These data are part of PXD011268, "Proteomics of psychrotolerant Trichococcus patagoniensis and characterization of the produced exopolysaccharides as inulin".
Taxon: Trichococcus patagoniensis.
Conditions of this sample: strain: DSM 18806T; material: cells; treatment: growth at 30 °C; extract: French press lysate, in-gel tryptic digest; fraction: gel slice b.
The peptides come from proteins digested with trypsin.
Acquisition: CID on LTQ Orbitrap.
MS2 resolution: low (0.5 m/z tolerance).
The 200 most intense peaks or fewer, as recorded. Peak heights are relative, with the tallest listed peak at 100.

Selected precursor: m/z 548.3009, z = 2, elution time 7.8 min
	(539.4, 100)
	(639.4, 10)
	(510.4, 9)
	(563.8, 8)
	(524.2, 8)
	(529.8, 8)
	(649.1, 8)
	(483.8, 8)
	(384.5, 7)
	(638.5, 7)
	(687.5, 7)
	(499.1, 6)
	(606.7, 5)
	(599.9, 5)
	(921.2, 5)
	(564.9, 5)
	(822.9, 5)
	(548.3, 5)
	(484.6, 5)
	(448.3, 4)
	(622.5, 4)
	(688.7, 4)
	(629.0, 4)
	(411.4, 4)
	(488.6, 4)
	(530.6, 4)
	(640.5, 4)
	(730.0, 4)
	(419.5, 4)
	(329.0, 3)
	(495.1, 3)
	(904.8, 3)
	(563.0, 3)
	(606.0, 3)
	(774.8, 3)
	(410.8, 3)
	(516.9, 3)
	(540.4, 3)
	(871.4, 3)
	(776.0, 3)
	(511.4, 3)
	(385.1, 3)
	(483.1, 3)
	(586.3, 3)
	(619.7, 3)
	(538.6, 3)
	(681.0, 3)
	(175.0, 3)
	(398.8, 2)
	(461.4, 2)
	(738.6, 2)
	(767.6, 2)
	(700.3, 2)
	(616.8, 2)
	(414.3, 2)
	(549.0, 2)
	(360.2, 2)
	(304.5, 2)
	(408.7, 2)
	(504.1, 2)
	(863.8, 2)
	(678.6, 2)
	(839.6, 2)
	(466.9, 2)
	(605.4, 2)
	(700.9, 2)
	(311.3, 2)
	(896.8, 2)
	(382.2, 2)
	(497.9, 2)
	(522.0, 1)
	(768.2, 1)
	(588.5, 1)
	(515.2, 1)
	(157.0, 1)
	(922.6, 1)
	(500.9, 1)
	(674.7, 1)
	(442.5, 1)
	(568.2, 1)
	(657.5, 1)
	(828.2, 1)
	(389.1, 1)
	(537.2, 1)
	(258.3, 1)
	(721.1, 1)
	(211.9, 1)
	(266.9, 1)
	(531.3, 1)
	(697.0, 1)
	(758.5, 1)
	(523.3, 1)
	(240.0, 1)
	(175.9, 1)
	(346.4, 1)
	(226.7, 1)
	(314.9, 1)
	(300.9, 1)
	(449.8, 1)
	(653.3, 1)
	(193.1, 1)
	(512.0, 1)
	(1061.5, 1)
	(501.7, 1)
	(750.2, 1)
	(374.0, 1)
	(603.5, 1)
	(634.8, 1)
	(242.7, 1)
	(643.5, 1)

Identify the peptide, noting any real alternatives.
EAGAKEVHVR
Certainty: very strong

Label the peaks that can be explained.
- 539.4: precursor-H2O^2+
- 639.4: y5
- 510.4: y4
- 622.5: y5-NH3
- 411.4: y3
- 640.5: y5 isotope
- 511.4: y4 isotope
- 586.3: b6
- 767.6: y6

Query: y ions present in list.
y3, y4, y5 and y6.